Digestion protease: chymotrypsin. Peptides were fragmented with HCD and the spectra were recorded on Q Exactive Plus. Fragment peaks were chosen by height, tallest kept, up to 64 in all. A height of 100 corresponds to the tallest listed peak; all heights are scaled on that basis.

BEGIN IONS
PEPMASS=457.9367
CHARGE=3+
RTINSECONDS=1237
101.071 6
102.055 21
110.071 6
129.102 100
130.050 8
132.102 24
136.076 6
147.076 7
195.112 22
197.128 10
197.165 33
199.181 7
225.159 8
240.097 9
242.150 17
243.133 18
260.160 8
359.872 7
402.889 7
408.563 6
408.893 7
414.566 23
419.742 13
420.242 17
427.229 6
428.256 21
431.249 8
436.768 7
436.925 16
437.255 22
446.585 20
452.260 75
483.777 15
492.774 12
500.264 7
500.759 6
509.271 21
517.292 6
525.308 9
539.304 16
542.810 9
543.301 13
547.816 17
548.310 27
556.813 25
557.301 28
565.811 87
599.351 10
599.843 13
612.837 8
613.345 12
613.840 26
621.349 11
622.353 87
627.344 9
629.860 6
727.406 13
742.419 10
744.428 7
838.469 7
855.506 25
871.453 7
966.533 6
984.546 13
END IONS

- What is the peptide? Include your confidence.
  KIIRTNEKEQL
Est. probability: 98%

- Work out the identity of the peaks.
  y10++	622.35
y9++	565.81
p-NH3+++	452.26
y9-NH3++	557.30
b9-NH3++	548.31
y10-NH3++	613.84
b7	855.51
y1	132.10
y8++	509.27
immonium E	102.06
b7++	428.26
y2-NH3	243.13
y2-H2O	242.15
b9-H2O++	547.82
b7-NH3++	419.74
y10-H2O++	613.35
b2-NH3	225.16
y2	260.16
y8-NH3++	500.76
immonium Q	101.07
y4	517.29

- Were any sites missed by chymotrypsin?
  No missed sites.